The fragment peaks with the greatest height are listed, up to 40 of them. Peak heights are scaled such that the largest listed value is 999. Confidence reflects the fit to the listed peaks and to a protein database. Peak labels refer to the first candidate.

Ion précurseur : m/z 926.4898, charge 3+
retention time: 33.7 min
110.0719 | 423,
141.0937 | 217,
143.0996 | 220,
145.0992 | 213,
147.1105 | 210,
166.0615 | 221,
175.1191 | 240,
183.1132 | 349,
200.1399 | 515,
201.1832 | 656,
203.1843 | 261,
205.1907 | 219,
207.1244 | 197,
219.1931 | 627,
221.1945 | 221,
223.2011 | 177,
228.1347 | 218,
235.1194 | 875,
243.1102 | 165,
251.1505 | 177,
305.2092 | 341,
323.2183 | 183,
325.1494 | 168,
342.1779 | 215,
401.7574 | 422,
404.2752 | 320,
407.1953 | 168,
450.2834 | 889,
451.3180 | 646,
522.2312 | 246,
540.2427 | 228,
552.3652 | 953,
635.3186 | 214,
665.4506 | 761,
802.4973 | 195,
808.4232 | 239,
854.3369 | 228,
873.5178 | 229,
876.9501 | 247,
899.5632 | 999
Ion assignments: 451.3180: y_1 +K[iTRAQ8plex]; 552.3652: y_2 +T; 665.4506: y_3 +L; 401.7574: y_4++ +H; 899.5632: y_5 +P; 450.2834: y_5++; 808.4232: y_13++; 876.9501: y_14++ +H; 228.1347: b_2 +QV; 342.1779: b_3 +N; 325.1494: b_3-NH3; 540.2427: b_5-NH3; 200.1399: a_2; 207.1244: int PH-CO; 235.1194: int PH; 243.1102: int NQ; 251.1505: int LH; 110.0719: immonium H
Assignment: QVNQSLLELHGTASGNNDPHLTK[iTRAQ8plex] (confidence 0.90)
Mods: an iTRAQ 8-plex tag on K23
Molecular formula: C111[13C]7H193N36[15N]O40
Calculated monoisotopic mass: 2776.4411 Da
Intensity explained: 58%
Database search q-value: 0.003

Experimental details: organism=Penaeus vannamei. Conditions of this sample: material: hepatopancreas; treatment: white spot syndrome virus infection; time: 12 h post infection. The enzyme used for digestion was trypsin. MS instrument: Q Exactive HF.